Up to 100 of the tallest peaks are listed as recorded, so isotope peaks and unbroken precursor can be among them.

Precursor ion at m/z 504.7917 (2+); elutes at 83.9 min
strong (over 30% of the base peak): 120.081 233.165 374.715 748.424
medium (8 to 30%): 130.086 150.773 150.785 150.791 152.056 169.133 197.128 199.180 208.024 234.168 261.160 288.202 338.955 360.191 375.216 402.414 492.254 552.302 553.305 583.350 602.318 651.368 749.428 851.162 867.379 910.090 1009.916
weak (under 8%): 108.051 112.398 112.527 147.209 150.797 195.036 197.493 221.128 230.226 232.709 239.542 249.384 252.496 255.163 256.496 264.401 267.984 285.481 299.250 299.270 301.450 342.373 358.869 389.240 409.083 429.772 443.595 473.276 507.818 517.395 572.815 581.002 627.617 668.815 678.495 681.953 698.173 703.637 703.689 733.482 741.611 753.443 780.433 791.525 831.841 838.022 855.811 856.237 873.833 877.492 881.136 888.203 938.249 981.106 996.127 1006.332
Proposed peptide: FLPVYLEK
Match confidence: 0.98
Modified residues: none; Calculated mass: 1007.5692 Da; Error: -0.3 ppm; Explained intensity: 45%; Bonds covered: 4 of 7; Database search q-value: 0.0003; From protein: pyruvate, phosphate dikinase (CHLRE_17g734548v5, A0A2K3CR97); Protein's organism: Chlamydomonas reinhardtii; Precursor neutral mass: 1007.569 Da
What each peak is: 389.24 y3+; 552.30 y4+; 651.37 y5+; 748.42 y6+; 374.72 y6++; 261.16 b2+; 130.09 y1-NH3+; 233.17 a2+; 360.19 internal PVY; 473.28 internal LPVY; 602.32 internal PVYLE; 120.08 imm F; 234.17 a2+ isotope; 375.22 y6++ isotope; 553.31 y4+ isotope; 749.43 y6+ isotope

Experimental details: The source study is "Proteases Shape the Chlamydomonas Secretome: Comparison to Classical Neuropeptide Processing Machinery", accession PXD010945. The sample was taken from Chlamydomonas reinhardtii. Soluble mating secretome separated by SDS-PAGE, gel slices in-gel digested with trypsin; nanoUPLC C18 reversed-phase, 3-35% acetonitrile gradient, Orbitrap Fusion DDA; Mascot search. Experimental condition: material: soluble secretome of mating gametes; extract: SDS-PAGE gel slice, tryptic digest. The digestion used trypsin. The measurements were made on Orbitrap Fusion.